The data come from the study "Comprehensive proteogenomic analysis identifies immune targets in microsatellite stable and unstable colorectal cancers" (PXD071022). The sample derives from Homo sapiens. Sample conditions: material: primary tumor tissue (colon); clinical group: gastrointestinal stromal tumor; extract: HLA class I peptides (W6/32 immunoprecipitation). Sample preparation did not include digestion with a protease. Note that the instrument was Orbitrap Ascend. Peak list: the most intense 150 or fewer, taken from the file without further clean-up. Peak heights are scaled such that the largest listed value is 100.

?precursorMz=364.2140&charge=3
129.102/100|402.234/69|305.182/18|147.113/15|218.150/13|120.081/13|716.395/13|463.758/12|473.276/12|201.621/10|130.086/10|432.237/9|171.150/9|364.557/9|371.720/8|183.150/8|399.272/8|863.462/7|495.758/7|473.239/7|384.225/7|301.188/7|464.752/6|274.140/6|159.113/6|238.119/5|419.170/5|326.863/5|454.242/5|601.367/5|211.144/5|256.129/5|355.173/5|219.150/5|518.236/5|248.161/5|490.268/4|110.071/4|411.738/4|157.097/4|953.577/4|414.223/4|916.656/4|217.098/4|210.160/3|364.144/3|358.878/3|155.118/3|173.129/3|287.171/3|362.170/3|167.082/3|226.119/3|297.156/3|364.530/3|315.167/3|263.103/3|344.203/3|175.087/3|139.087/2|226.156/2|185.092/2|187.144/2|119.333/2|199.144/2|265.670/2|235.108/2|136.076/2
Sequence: KVFDAKPSAK
Assignment confidence: 0.99
Mods: none
Chemical formula: C50H83N13O14
Precursor error: +1.8 ppm
Backbone bonds with an ion: 8 of 9
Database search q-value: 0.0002
Protein's organism: Homo sapiens
Ion assignments: y1 at 147.113 | y2 at 218.150 | y3 at 305.182 | y4 at 402.234 | y4++ at 201.621 | y5++ at 265.670 | y6 at 601.367 | y6++ at 301.188 | y7 at 716.395 | y8 at 863.462 | y8++ at 432.237 | b4 at 490.268 | y1-H2O at 129.102 | y1-NH3 at 130.086 | y3-H2O at 287.171 | y4-H2O at 384.225 | b2-H2O at 210.160 | b2-NH3 at 211.144 | b4-NH3 at 473.239 | b9-H2O++ at 463.758 | PS-CO internal at 157.097 | PS-H2O internal at 167.082 | PS internal at 185.092 | KP internal at 226.156 | FD-CO internal at 235.108 | PSA-H2O internal at 238.119 | PSA internal at 256.129 | FD internal at 263.103 | DAK internal at 315.167 | VFD internal at 362.170 | imm F at 120.081